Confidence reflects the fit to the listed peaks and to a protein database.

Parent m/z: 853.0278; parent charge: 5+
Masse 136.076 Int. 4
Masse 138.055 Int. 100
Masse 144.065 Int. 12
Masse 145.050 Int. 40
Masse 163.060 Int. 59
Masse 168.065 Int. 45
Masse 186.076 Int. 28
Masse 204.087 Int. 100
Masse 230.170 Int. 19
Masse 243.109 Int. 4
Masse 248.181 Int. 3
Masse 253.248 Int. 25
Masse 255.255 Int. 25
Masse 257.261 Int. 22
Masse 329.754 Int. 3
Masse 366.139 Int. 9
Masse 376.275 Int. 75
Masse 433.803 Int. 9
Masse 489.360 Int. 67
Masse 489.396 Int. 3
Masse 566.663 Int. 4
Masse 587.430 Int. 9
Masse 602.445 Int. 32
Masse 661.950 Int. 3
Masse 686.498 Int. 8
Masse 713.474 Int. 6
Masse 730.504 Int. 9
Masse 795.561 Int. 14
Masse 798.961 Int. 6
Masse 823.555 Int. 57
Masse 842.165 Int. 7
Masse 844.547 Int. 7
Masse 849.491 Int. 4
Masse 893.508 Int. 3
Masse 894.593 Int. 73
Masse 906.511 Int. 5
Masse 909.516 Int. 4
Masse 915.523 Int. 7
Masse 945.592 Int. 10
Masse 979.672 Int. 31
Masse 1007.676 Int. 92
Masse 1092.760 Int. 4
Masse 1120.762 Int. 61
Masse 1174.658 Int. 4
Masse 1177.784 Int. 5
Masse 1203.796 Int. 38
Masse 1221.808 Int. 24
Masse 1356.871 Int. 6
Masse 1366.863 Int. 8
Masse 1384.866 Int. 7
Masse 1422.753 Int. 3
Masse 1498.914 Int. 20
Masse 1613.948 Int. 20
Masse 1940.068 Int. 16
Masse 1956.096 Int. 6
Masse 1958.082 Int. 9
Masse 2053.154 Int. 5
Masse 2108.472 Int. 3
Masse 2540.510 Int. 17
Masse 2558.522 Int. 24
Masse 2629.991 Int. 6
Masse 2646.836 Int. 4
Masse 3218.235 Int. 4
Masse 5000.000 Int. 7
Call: no reliable match

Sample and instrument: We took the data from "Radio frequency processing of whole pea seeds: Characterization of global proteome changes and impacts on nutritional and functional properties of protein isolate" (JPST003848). Organism of origin: Lathyrus oleraceus subsp. oleraceus. Recorded for this sample: material: seed protein isolate. The proteins had been digested by trypsin. Run on Q Exactive.